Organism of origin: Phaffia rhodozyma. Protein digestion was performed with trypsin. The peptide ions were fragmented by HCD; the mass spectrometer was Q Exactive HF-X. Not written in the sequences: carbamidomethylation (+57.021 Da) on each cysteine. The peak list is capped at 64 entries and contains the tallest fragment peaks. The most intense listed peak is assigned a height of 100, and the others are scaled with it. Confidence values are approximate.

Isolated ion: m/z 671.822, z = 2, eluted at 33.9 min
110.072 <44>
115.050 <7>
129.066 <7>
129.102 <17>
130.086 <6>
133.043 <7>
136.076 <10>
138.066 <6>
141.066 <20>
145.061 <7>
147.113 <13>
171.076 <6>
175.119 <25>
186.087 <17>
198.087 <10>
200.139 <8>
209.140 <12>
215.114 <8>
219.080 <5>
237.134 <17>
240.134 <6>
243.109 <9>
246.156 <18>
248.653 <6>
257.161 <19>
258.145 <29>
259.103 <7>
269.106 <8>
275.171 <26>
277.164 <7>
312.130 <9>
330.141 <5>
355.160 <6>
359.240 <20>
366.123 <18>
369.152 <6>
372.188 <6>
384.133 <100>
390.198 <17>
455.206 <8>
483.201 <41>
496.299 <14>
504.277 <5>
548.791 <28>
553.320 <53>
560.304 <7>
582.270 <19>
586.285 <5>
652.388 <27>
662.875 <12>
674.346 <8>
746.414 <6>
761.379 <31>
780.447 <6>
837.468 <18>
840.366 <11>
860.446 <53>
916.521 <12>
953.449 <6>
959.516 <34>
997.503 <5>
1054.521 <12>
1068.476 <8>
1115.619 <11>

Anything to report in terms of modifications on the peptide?
No, nothing to report.

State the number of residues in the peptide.
Residues: 12.

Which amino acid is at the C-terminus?
K, that is, lysine.

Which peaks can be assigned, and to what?
ion	m/z
y1	147.113
y2	275.171
y3	390.198
y5	560.304
y6	674.346
y7	761.379
y8	860.446
y9	959.516
y10++	548.791
b3	384.133
b4	483.201
b5	582.270
b8	840.366
b9	953.449
b10	1068.476
y1-H2O	129.102
y1-NH3	130.086
y2-H2O	257.161
y2-NH3	258.145
y3-H2O	372.188
b3-H2O	366.123
a2	219.080
a4	455.206
internal-HV-CO	209.140
internal-HV	237.134
internal-SNG	259.103
internal-MH	269.106
immonium H	110.072

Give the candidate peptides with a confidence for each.
DMHVVSNGIDQK
Chance of being right: 99%

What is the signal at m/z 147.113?
The peak at m/z 147.113 is assigned to y1, which represents the last residue (K), charge 1+.

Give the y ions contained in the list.
y1, y2, y3, y5, y6, y7, y8, y9 and y10.

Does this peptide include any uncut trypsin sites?
No missed sites.

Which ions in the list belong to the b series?
b3, b4, b5, b8, b9 and b10.